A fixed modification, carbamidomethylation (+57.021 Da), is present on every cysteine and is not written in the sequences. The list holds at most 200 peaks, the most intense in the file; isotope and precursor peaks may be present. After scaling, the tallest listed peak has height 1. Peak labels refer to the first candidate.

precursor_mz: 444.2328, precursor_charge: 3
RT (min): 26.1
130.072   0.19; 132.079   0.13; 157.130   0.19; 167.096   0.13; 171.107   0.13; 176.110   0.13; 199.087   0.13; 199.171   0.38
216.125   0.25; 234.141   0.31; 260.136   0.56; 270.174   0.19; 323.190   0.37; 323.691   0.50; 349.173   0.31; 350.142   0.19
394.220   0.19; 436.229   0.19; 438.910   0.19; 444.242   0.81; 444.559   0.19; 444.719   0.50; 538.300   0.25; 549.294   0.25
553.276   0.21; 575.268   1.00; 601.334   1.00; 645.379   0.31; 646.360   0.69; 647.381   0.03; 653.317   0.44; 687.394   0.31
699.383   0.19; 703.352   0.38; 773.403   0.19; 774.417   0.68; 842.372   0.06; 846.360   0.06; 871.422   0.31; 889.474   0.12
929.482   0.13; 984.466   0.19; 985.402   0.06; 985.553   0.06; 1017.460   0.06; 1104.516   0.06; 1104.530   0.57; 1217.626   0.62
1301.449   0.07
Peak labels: 234.14 is y2, 349.17 is y3, 444.24 is precursor 3+, 549.29 is b9 2+, 575.27 is y5, 703.35 is y6, 871.42 is y7-H2O, 1104.53 is y9, 1217.63 is y10
Likeliest peptide: ILSQWKPEDSK
Match probability: 0.95
Mods: none
Molecular formula: C60H95N15O19
Theoretical neutral mass: 1329.6929 Da
Measured neutral mass: 1329.677 Da

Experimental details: Enzyme used for proteolysis: trypsin.